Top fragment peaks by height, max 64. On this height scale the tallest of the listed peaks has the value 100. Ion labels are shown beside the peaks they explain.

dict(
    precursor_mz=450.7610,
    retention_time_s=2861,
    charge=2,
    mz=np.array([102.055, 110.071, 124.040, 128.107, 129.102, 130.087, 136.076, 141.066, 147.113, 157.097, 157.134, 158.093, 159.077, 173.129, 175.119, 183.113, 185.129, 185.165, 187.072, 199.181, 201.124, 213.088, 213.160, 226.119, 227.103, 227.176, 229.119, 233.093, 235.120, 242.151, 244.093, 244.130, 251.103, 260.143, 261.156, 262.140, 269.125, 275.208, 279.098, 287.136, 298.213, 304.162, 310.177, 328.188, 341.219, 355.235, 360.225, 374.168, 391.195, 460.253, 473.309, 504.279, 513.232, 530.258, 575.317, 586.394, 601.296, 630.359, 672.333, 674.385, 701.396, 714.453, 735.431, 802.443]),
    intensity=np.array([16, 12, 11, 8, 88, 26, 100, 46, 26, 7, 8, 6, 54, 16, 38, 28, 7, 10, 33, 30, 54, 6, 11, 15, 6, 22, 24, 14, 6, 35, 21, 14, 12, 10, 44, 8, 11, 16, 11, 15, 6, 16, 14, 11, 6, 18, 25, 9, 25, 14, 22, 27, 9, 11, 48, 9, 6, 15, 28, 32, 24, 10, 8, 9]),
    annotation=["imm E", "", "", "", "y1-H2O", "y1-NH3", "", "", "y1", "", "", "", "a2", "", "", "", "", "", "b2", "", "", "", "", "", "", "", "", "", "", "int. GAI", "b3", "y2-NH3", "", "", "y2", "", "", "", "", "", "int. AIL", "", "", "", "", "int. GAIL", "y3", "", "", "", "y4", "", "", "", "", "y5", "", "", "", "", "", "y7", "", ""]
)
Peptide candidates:
#1 GEGAILVNK - 99%
Chemical formula: C39H69N11O13
Monoisotopic mass: 899.5076 Da
Matched intensity: 34%
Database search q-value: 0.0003
Protein match: Urocanate reductase (HMPREF0397_1462, D5RE27)
Location: 388-396
Observed mass: 899.507 Da
Order not fixed by the main ion series: G1-E2
Likely interfering peptide: EVVAISER/2 at m/z 451.75, with y1 175.119, b2 229.119, y2 304.162, b3 328.188, y3 391.195, y4 504.279, y5 575.317, y6 674.385

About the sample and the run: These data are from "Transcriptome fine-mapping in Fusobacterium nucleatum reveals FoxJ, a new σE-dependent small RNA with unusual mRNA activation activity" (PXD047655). The origin of the sample is Fusobacterium nucleatum subsp. nucleatum ATCC 23726. Conditions of this sample: strain: ATCC 23726; material: cells; genome: NZ_CP028109.1. The enzyme used for digestion was trypsin. Fragmentation was carried out by HCD, with Orbitrap Fusion as the instrument.